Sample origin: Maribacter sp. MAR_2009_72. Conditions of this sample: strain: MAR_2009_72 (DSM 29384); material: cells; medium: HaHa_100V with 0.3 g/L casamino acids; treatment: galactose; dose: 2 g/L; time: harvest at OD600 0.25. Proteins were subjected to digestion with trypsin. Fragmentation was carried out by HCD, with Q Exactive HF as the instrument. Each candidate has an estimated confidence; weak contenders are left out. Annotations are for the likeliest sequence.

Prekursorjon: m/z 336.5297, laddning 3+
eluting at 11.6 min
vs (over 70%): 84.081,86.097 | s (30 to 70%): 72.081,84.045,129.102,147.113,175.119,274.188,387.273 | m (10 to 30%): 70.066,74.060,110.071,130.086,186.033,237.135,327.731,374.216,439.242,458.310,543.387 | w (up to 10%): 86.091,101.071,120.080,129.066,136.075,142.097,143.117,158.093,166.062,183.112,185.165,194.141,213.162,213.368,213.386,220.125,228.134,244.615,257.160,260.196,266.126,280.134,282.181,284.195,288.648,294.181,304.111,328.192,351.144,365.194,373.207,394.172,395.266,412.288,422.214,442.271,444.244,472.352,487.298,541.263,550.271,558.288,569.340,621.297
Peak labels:
- y1 +R, 175.119
- y2 +V, 274.188
- y3 +L, 387.273
- y3 2+, 194.141
- y4 +A, 458.310
- b2 +VH, 237.135
- b3 +Q, 365.194
- b4 +G, 422.214
- b5 +Q, 550.271
- y1-NH3, 158.093
- y2-NH3, 257.160
- y5-NH3, 569.340
- internal ALV, 284.195
- imm V, 72.081
- imm Q-NH3, 84.045
- imm L/I, 86.097
- imm Q, 101.071
- imm H, 110.071
Possible identities:
  VHQGQALVR, secure
PTMs: none
Calculated monoisotopic mass: 1006.5672 Da
Explained intensity: 46%
Bond coverage: 7 of 8
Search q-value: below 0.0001
Observed mass: 1006.567 Da
Order not fixed by the main ion series: V1-H2